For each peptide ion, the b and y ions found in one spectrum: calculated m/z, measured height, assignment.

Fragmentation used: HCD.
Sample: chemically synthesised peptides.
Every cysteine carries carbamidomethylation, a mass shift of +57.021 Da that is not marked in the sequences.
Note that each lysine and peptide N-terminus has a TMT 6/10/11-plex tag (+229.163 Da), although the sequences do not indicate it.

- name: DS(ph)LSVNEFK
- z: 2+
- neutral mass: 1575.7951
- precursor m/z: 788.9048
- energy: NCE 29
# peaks
1232.613 13.0 = y8
1201.534 8.0 = b8
1065.614 65.0 = y7
1054.466 10.0 = b7
952.530 63.0 = y6
925.423 6.0 = b6
865.498 31.0 = y5
811.380 8.0 = b5
766.430 65.0 = y4
652.387 23.0 = y3
625.280 5.0 = b3
523.344 62.0 = y2
512.195 40.0 = b2
376.276 69.0 = y1
345.197 100.0 = b1

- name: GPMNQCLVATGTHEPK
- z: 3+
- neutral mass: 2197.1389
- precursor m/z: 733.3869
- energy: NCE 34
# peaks
1459.724 3.0 = b12
1358.676 2.0 = b11
1301.654 2.0 = b10
1200.607 6.0 = b9
1168.652 4.0 = y9
1129.570 10.0 = b8
1069.584 10.0 = y8
1030.501 13.0 = b7
998.547 8.0 = y7
956.485 1.0 = y15²⁺
917.417 15.0 = b6
897.499 9.0 = y6
863.416 10.0 = b14²⁺
840.478 4.0 = y5
798.895 5.0 = b13²⁺
785.416 2.0 = y12²⁺
757.386 11.0 = b5
739.430 10.0 = y4
721.387 4.0 = y11²⁺
629.328 7.0 = b4
602.371 18.0 = y3
584.830 3.0 = y9²⁺
535.296 6.0 = y8²⁺
515.285 8.0 = b3
499.777 8.0 = y7²⁺
473.328 100.0 = y2
449.253 5.0 = y6²⁺
420.742 3.0 = y5²⁺
376.276 8.0 = y1
370.219 11.0 = y4²⁺
287.192 4.0 = b1

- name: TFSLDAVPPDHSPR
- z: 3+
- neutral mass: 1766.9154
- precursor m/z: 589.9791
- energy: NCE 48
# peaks
864.466 12.0 = b6
805.395 16.0 = y7
793.429 100.0 = b5
708.342 21.0 = y6
678.402 13.0 = b4
611.290 11.0 = y5
565.318 43.0 = b3
496.263 66.0 = y4
478.286 17.0 = b2
403.201 4.0 = y7²⁺
359.204 13.0 = y3
354.675 11.0 = y6²⁺
331.218 25.0 = b1
306.148 4.0 = y5²⁺
272.172 17.0 = y2
248.635 7.0 = y4²⁺
175.119 12.0 = y1

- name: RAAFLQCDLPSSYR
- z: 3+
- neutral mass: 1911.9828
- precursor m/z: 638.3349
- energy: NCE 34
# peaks
1191.614 4.0 = b8
1125.499 3.0 = y9
997.441 10.0 = y8
916.557 2.0 = b6
869.943 1.0 = b13²⁺
837.410 8.0 = y7
788.498 3.0 = b5
744.895 3.0 = b11²⁺
722.383 23.0 = y6
701.379 1.0 = b10²⁺
675.414 5.0 = b4
652.853 18.0 = b9²⁺
609.299 54.0 = y5
596.311 100.0 = b8²⁺
538.797 6.0 = b7²⁺
528.346 1.0 = b3
512.246 7.0 = y4
458.782 22.0 = b6²⁺
425.214 3.0 = y3
394.753 9.0 = b5²⁺
338.211 6.0 = b4²⁺
305.153 10.0 = y5²⁺
264.676 2.0 = b3²⁺
193.639 1.0 = b1²⁺
175.119 13.0 = y1

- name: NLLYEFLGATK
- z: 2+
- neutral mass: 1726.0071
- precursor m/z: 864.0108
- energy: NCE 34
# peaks
1270.724 39.0 = y9
1250.698 23.0 = b9
1157.640 56.0 = y8
1122.640 27.0 = b7
1009.556 38.0 = b6
994.577 47.0 = y7
865.534 47.0 = y6
862.487 47.0 = b5
733.445 26.0 = b4
718.466 41.0 = y5
605.382 100.0 = y4
570.381 95.0 = b3
457.297 82.0 = b2
376.276 46.0 = y1
344.213 44.0 = b1

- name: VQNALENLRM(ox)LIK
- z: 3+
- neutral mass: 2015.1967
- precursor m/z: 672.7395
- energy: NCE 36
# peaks
998.547 50.0 = b7
884.504 50.0 = b6
844.490 25.0 = y12²⁺
755.461 50.0 = b5
642.377 50.0 = b4
634.370 50.0 = b9²⁺
602.444 25.0 = y3
566.857 25.0 = y7²⁺
489.360 50.0 = y2
457.297 25.0 = b2
376.276 100.0 = y1
329.239 50.0 = b1

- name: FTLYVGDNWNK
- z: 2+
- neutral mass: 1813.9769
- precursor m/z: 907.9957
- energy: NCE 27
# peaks
1439.716 17.0 = b10
1438.753 15.0 = y10
1337.705 9.0 = y9
1325.673 3.0 = b9
1224.621 25.0 = y8
1139.593 7.0 = b8
1061.558 36.0 = y7
1025.551 56.0 = b7
962.489 80.0 = y6
905.468 13.0 = y5
853.502 64.0 = b5
790.441 100.0 = y4
754.434 75.0 = b4
676.398 19.0 = y3
591.370 73.0 = b3
490.319 35.0 = y2
478.286 50.0 = b2
377.239 69.0 = b1
376.276 46.0 = y1

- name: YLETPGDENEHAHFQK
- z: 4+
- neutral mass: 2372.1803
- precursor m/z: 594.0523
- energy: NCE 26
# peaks
1005.509 2.0 = b7
890.482 1.0 = b6
869.921 2.0 = y13²⁺
861.900 2.0 = b13²⁺
859.499 1.0 = y5
819.397 49.0 = y12²⁺
788.462 2.0 = y4
770.871 27.0 = y11²⁺
742.360 10.0 = y10²⁺
736.408 50.0 = b4
684.847 9.0 = y9²⁺
651.403 3.0 = y3
635.360 36.0 = b3
620.325 11.0 = y8²⁺
580.283 8.0 = y13³⁺
574.936 1.0 = b13³⁺
563.304 4.0 = y7²⁺
546.601 100.0 = y12³⁺
506.318 9.0 = b2
504.334 4.0 = y2
498.782 5.0 = y6²⁺
495.242 3.0 = y10³⁺
456.900 2.0 = y9³⁺
430.253 2.0 = y5²⁺
413.886 1.0 = y8³⁺
394.734 2.0 = y4²⁺
393.234 3.0 = b1
376.276 3.0 = y1
326.205 2.0 = y3²⁺